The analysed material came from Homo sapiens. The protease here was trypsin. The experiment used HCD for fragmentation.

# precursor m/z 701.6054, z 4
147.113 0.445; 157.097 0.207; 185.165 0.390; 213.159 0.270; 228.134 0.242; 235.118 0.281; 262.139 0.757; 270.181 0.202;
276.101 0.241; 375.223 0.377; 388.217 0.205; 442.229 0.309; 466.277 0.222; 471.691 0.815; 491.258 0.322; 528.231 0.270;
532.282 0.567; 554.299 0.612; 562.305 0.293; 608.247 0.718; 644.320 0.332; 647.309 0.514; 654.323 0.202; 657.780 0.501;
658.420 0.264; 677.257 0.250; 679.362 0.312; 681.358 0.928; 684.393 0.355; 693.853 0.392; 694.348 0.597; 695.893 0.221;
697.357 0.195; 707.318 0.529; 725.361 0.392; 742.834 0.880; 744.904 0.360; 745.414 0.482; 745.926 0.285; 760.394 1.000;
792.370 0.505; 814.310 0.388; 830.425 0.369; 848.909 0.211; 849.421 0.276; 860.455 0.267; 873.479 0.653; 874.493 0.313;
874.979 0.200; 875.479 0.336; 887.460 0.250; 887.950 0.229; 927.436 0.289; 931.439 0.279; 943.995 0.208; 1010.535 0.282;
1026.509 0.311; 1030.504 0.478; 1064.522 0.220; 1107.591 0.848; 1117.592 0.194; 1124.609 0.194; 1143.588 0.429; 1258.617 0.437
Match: RTC[+57.0215]EEHQ[+0.9840]LC[+57.0215]VVAVLPHILDTGAAGR - 99%
Modified residues: carbamidomethylation on C3, deamidation on Q7 and carbamidomethylation on C9; Monoisotopic mass: 2802.3905 Da; Precursor mass error: +0.7 ppm; Taxon: Homo sapiens; Observed mass: 2802.392 Da; Stretches of unproven order: R1-T2, C3-Q7, T20-R25
Matched peaks:
147.113 0.445 <?>; 157.097 0.207 <?>; 185.165 0.390 <int(VL-CO)>; 213.159 0.270 <int(VL)>; 228.134 0.242 <?>; 235.118 0.281 <int(PH)>; 262.139 0.757 <?>; 270.181 0.202 <int(VVA)>;
276.101 0.241 <?>; 375.223 0.377 <?>; 388.217 0.205 <?>; 442.229 0.309 <?>; 466.277 0.222 <?>; 471.691 0.815 <b7++>; 491.258 0.322 <?>; 528.231 0.270 <b8++>;
532.282 0.567 <y6>; 554.299 0.612 <y11++>; 562.305 0.293 <?>; 608.247 0.718 <b9++>; 644.320 0.332 <b16+++>; 647.309 0.514 <y7>; 654.323 0.202 <?>; 657.780 0.501 <b10++>;
658.420 0.264 <?>; 677.257 0.250 <?>; 679.362 0.312 <?>; 681.358 0.928 <?>; 684.393 0.355 <?>; 693.853 0.392 <?>; 694.348 0.597 <?>; 695.893 0.221 <y14++>;
697.357 0.195 <?>; 707.318 0.529 <b11++>; 725.361 0.392 <?>; 742.834 0.880 <b12++>; 744.904 0.360 <?>; 745.414 0.482 <?>; 745.926 0.285 <?>; 760.394 1.000 <y8>;
792.370 0.505 <b13++>; 814.310 0.388 <?>; 830.425 0.369 <?>; 848.909 0.211 <b14++>; 849.421 0.276 <y23+++>; 860.455 0.267 <?>; 873.479 0.653 <y9>; 874.493 0.313 <?>;
874.979 0.200 <y17++>; 875.479 0.336 <y17++ iso1>; 887.460 0.250 <?>; 887.950 0.229 <?>; 927.436 0.289 <?>; 931.439 0.279 <?>; 943.995 0.208 <?>; 1010.535 0.282 <y10>;
1026.509 0.311 <?>; 1030.504 0.478 <?>; 1064.522 0.220 <?>; 1107.591 0.848 <y11>; 1117.592 0.194 <?>; 1124.609 0.194 <?>; 1143.588 0.429 <?>; 1258.617 0.437 <?>